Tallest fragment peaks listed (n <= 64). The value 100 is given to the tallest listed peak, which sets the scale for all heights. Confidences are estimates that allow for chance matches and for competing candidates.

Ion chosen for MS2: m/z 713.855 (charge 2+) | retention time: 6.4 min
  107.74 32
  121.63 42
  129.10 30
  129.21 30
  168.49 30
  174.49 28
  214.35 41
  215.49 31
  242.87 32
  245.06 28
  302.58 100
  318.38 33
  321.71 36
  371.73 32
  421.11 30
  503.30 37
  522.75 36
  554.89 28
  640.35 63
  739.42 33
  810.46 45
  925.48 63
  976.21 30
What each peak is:
y4: 503.30
y5 +H: 640.35
y6 +V: 739.42
y7 +A: 810.46
y8 +D: 925.48
Plausible peptides:
1) SGNDKDAVHTNLR (90%)
Chemical formula: C57H95N21O22
Bonds covered: 5 of 12
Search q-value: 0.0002
Protein: Aminopeptidase (ASPBRDRAFT_45582, A0A1L9UCC8)
Residues: 793-805
Protein's organism: Aspergillus brasiliensis

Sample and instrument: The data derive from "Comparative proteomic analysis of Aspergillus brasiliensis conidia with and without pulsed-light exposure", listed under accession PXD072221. Sample from Aspergillus brasiliensis CBS 101740. Sample conditions: strain: CBS 101740; material: conidia; treatment: untreated control; dose: 0 J/cm2. Peptides were produced with trypsin as the protease. The measurements were made on Q Exactive HF.